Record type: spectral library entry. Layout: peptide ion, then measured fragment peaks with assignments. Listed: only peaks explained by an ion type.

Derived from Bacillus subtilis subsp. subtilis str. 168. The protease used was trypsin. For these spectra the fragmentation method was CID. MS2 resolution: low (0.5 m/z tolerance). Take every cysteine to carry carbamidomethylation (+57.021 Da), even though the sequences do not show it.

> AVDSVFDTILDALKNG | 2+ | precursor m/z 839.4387
617.3 64 y6
730.6 54 y7
802.0 52 b15++
944.6 38 y9
948.5 50 b9
1059.7 36 y10
1061.6 56 b10
1206.8 60 y11
1342.8 32 b13-H2O
1360.9 100 b13
1489.0 36 b14
Assignment confidence: very high